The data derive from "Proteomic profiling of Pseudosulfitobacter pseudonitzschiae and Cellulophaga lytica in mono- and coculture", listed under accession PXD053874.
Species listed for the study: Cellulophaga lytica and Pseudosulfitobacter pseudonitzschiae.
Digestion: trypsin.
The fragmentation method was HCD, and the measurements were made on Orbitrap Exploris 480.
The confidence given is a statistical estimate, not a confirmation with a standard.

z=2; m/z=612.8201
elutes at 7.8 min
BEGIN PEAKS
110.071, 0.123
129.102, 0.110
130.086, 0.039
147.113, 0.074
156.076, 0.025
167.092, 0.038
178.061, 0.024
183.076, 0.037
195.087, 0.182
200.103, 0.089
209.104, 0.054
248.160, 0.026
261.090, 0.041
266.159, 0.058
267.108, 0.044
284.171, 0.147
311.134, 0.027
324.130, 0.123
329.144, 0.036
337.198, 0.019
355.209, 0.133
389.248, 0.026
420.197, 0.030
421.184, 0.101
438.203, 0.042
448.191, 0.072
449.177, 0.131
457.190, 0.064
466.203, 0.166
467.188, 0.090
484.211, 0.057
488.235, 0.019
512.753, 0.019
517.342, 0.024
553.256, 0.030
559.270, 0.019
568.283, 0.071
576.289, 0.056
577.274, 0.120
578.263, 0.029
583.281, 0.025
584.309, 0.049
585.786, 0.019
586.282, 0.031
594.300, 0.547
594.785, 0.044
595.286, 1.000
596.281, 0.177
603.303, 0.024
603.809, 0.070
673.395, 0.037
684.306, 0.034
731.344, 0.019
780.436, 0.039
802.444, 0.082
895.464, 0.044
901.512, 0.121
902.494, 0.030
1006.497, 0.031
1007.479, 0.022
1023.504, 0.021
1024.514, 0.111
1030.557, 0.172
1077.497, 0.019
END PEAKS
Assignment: GHEVEARPTTK - confident, 99%
Modified residues: none
Molecular formula: C51H85N17O18
Error: -0.2 ppm
Share of listed intensity explained: 26%
Neutral mass: 1223.626 Da
Labelled peaks: [(110.071, "imm H"), (129.102, "y1-H2O"), (130.086, "y1-NH3"), (147.113, "y1"), (167.092, "a2"), (195.087, "b2"), (248.160, "y2"), (324.130, "b3"), (337.198, "int. RPT-H2O"), (355.209, "int. RPT"), (584.309, "y10^2"), (603.809, "precursor-H2O^2"), (673.395, "y6"), (802.444, "y7"), (901.512, "y8"), (1030.557, "y9")]